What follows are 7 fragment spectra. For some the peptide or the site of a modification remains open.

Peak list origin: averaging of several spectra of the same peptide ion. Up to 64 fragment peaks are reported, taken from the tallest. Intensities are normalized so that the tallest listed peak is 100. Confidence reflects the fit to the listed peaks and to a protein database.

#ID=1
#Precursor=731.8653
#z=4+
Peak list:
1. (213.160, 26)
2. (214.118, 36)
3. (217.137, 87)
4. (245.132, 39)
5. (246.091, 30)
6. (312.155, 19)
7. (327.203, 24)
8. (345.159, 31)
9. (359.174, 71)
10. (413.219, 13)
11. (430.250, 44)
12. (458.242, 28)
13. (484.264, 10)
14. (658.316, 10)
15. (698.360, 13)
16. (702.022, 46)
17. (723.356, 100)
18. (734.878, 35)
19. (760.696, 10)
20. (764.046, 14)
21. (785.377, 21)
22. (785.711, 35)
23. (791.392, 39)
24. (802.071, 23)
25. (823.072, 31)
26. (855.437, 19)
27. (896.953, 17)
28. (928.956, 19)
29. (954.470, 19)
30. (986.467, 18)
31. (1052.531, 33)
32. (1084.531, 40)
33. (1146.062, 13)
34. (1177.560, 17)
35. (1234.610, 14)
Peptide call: IMNVLGEPVDM(+15.99)KGEIGEEERWAIHR
Confidence: 0.90
Fragment matches: 213.160 int(VL), 214.118 int(NV), 217.137 a2, 245.132 b2, 246.091 int(MN), 312.155 int(PVD), 327.203 int(NVL), 345.159 int(MNV), 359.174 b3, 430.250 a4, 458.242 b4, 484.264 y7 2+, 698.360 y11 2+, 723.356 y18 3+, 785.377 y20 3+, 785.711 y20 3+ iso1, 791.392 y13 2+, 823.072 y21 3+, 855.437 y14 2+, 896.953 y15-CH4SO 2+, 928.956 y15 2+, 954.470 y16-CH4SO 2+, 986.467 y16 2+, 1052.531 y18-CH4SO 2+, 1084.531 y18 2+, 1177.560 y20 2+

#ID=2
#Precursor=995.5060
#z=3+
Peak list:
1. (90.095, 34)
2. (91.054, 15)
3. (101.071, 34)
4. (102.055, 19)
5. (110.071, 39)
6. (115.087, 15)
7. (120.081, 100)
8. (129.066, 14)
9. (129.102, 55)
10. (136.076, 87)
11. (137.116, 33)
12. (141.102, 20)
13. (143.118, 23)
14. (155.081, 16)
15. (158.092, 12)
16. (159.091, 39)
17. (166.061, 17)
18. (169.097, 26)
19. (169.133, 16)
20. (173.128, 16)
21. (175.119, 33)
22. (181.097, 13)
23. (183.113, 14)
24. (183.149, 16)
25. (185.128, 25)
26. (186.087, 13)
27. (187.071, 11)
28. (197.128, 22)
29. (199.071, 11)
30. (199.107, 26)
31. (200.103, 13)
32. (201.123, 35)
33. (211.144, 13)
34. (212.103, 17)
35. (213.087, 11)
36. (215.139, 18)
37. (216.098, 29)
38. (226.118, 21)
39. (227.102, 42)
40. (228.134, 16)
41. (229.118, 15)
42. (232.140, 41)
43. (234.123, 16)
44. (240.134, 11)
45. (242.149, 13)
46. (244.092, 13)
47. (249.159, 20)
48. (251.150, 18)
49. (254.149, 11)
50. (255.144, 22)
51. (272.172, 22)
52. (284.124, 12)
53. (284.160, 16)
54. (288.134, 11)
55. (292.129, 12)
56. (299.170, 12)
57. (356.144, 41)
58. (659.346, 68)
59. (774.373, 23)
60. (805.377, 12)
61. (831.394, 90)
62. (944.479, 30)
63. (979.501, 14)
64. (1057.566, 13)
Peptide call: ISTWLELMKADGINPEELLGN(+0.98)SSAAAPR
Confidence: 0.90
Fragment matches: 102.055 imm E, 158.092 y1-NH3, 159.091 imm W, 173.128 a2, 175.119 y1, 183.113 b2-H2O, 201.123 b2, 240.134 int(AAP), 244.092 int(ADG), 255.144 y2-NH3, 272.172 y2, 284.160 b3-H2O, 356.144 int(PEE), 659.346 y7, 774.373 y8, 831.394 y9, 944.479 y10, 1057.566 y11

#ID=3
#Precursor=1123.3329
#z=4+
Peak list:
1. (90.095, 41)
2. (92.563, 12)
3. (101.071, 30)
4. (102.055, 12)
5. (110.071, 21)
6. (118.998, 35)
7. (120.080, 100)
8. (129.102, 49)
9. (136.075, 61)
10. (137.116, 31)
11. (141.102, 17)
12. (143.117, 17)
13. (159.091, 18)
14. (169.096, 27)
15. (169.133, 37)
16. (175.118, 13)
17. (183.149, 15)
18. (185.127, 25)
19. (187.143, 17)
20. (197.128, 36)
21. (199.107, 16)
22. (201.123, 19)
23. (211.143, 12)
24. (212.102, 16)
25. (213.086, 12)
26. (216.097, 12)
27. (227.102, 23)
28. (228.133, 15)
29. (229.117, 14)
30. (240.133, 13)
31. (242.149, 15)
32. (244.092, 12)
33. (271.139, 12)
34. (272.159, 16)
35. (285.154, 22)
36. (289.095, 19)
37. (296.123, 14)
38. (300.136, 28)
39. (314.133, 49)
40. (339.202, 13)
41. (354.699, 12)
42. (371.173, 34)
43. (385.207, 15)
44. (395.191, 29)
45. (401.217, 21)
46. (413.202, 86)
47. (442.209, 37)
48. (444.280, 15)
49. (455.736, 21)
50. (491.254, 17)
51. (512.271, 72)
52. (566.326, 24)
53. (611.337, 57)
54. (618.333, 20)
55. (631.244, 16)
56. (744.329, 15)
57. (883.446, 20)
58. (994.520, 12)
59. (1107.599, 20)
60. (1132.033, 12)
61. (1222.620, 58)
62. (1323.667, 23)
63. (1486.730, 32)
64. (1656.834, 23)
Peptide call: ICGGAENVVKTETQQTFVNGLLGFITLGIYTPLEARVYC(+57.02)SK
Confidence: 0.60
Fragment matches: 101.071 imm Q, 102.055 imm E, 120.080 imm F, 129.102 y1-H2O, 136.075 imm Y, 271.139 int(VNG), 272.159 int(TLG), 285.154 int(NGL), 289.095 int(CGGA), 744.329 b8, 883.446 y7, 1222.620 y10, 1323.667 y11, 1486.730 y12, 1656.834 y14

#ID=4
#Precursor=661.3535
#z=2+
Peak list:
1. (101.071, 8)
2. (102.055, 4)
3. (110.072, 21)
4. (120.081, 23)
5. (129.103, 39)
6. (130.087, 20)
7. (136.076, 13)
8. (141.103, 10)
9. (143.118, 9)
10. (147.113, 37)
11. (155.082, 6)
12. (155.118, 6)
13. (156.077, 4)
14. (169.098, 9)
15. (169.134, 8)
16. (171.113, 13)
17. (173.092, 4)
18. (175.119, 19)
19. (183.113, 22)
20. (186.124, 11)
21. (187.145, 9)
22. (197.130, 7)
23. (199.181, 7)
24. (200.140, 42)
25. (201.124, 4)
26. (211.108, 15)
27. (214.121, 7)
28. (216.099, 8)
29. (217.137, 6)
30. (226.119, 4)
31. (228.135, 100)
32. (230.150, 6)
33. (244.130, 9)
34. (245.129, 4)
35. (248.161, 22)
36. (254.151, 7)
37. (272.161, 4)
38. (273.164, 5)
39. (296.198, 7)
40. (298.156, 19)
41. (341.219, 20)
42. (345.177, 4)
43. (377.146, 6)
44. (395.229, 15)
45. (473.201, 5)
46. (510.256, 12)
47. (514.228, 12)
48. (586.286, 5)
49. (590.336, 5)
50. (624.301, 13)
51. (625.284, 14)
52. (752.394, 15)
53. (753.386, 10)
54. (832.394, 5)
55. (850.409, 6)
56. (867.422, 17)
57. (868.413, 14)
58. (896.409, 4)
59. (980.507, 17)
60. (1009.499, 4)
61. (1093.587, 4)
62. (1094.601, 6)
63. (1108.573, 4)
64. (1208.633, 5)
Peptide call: INLLDKN(+0.98)DFTK
Confidence: 0.98
Fragment matches: 120.081 imm F, 129.103 y1-H2O, 130.087 y1-NH3, 147.113 y1, 200.140 a2, 211.108 b2-NH3, 228.135 b2, 230.150 y2-H2O, 244.130 int(DK), 248.161 y2, 341.219 b3, 395.229 y3, 510.256 y4, 625.284 y5, 753.386 y6, 868.413 y7, 1208.633 y10

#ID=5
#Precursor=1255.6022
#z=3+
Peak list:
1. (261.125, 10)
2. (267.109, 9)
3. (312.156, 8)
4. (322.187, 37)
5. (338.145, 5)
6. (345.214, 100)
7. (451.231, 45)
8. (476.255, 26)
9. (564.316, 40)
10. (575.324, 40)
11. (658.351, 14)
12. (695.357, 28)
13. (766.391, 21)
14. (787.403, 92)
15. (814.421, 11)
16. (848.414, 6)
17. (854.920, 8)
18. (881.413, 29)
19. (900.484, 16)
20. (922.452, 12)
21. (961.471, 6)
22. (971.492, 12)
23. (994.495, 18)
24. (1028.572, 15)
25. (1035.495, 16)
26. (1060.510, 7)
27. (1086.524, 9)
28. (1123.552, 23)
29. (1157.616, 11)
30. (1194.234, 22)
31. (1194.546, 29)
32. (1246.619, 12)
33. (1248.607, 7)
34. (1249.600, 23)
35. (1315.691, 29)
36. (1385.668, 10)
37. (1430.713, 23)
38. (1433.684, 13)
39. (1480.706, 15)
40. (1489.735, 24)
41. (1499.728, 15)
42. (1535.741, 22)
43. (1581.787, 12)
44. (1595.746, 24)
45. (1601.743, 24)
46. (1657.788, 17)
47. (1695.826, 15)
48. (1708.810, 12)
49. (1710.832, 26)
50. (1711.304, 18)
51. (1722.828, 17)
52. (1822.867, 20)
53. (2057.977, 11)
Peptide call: IAHELMADLEKETVDFVDN(+0.98)YDGTEKIPDVMPTK
Confidence: 0.99
Fragment matches: 267.109 int(HE), 312.156 int(PDV), 322.187 b3, 338.145 int(AHE), 345.214 y3, 451.231 b4, 476.255 y4, 564.316 b5, 575.324 y5, 658.351 y12 2+, 695.357 b6, 766.391 b7, 787.403 y7, 848.414 b15 2+, 854.920 y15 2+, 881.413 b8, 900.484 y8, 971.492 b17 2+, 994.495 b9, 1028.572 y9, 1035.495 y18 2+, 1086.524 b19 2+, 1123.552 b10, 1157.616 y10, 1194.234 y31 3+, 1249.600 prec-H2O 3+, 1315.691 y12, 1430.713 y13, 1433.684 y25-H2O 2+, 1480.706 b26-H2O 2+, 1535.741 y27 2+, 1595.746 b28 2+, 1657.788 y29 2+, 1695.826 b15, 1708.810 y15, 1710.832 b30 2+

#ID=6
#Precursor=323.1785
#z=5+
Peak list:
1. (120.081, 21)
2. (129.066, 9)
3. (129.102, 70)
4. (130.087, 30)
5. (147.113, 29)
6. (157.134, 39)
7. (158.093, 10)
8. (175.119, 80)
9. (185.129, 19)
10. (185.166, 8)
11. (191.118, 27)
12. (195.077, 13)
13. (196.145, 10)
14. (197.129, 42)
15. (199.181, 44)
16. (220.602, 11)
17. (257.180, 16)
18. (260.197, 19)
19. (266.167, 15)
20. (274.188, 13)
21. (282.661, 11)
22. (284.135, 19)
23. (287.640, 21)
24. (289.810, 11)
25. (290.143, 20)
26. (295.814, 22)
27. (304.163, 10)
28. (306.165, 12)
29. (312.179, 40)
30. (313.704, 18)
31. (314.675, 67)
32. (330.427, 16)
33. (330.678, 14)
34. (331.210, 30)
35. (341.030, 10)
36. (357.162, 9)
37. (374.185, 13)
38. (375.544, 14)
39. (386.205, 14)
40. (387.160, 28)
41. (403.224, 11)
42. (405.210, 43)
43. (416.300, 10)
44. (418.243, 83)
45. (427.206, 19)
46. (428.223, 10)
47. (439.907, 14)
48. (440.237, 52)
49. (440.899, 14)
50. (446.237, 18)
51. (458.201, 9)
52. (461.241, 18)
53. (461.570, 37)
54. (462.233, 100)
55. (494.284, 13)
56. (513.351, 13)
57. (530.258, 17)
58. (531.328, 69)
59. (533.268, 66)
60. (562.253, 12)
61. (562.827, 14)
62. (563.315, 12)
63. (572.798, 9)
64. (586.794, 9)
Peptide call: IVQM(+15.99)HANKREEIK
Confidence: 0.90
Fragment matches: 129.102 y1-H2O, 130.087 y1-NH3, 147.113 y1, 185.166 a2, 260.197 y2, 375.544 y9 3+, 494.284 y8 2+

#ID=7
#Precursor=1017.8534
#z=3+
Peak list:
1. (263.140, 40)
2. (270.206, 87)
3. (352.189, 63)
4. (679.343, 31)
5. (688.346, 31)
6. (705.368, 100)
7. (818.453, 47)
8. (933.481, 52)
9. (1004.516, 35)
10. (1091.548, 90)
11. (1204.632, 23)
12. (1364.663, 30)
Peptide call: KFNQLATEIDN(+0.98)TVVLC(+57.02)ISADLPFAQSR
Confidence: 0.45
Next best: KFN(+0.98)QLATEIDNTVVLC(+57.02)ISADLPFAQSR, 0.45
Fragment matches (first sequence): 688.346 y6-NH3, 705.368 y6, 818.453 y7, 933.481 y8, 1004.516 y9, 1091.548 y10, 1204.632 y11, 1364.663 y12

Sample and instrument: The sample under study is from Escherichia coli. The method of fragmentation was HCD.